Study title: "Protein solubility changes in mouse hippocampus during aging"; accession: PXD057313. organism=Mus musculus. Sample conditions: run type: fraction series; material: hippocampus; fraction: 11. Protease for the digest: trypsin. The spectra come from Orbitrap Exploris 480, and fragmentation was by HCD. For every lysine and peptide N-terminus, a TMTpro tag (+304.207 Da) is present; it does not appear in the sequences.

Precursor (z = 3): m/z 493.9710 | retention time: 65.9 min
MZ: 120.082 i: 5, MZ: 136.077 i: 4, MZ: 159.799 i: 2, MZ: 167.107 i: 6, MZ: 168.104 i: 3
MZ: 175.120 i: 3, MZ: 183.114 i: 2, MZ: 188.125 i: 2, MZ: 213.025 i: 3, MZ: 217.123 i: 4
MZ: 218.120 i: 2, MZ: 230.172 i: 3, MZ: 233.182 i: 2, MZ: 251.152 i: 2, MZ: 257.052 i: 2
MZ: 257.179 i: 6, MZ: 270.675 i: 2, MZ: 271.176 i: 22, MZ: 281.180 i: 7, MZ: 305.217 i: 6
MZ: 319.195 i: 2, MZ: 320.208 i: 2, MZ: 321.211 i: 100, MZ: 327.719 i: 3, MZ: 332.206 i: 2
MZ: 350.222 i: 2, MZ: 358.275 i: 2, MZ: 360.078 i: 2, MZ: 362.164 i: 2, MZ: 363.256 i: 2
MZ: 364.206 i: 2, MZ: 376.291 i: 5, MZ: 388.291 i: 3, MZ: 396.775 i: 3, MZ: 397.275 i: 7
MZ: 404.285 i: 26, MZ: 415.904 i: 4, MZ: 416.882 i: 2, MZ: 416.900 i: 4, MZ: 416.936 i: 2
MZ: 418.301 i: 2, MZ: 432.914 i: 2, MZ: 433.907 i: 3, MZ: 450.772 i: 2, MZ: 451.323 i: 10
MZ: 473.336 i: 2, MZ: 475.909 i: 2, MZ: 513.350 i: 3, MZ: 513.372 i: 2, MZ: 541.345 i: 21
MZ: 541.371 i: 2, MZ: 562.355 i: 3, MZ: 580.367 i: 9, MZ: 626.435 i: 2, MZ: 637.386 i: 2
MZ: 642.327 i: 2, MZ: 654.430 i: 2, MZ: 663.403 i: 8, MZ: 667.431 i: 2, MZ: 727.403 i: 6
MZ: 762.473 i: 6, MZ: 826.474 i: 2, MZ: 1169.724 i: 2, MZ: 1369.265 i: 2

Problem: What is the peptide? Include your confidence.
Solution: VHLVM(+15.99)EK
Confidence: 99%
Next best: none

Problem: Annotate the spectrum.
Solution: b1 = 404.29, b2++ = 271.18, b2 = 541.35, y1 = 451.32, y2 = 580.37, y3-CH4SO = 663.40, whole tag = 305.22, y3 = 727.40, y4-CH4SO = 762.47, a1 = 376.29, a2 = 513.35, b3++ = 327.72, y2-H2O = 562.36, b3 = 654.43, y3-CH4SO++ = 332.21, y4 = 826.47, internal HLV = 350.22, y3++ = 364.21, a3 = 626.44, b5++ = 450.77

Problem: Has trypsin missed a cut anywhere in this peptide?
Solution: None present.